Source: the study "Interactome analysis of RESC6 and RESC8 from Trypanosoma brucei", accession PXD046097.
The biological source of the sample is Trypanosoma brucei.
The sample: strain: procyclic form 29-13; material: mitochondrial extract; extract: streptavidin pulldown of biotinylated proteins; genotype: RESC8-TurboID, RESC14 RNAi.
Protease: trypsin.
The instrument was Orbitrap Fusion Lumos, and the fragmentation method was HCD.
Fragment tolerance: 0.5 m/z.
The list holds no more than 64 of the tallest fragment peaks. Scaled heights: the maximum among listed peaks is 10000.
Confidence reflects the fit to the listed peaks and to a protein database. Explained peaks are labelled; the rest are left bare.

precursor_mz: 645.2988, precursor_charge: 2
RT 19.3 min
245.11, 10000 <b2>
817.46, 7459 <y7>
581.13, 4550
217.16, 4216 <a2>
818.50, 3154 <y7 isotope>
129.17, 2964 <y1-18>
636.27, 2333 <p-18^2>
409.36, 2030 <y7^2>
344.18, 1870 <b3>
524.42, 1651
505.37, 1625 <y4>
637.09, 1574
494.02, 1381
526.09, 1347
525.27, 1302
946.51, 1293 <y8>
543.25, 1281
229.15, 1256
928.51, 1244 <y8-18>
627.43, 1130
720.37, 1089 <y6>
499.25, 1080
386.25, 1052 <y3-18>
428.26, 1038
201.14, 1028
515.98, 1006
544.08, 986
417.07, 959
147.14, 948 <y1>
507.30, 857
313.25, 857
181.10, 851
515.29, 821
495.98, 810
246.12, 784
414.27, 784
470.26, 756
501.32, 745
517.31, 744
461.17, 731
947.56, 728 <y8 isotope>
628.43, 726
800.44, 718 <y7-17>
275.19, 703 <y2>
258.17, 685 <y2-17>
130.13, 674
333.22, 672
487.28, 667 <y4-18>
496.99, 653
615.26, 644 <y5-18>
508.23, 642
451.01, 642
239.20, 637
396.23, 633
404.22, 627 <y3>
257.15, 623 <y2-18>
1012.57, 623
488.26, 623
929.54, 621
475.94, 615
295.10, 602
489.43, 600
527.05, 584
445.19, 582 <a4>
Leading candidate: DEVEPSQTEQK
Confidence: 0.99
Alternatives: none in contention
PTMs: none | Theoretical neutral mass: 1288.5783 Da | Matched intensity: 54% | Bond coverage: 8 of 10 | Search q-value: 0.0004 | From protein: Uncharacterized protein (Tb05.26K5.220, Q57ZW9) | Location: 355-365 | Species: Trypanosoma brucei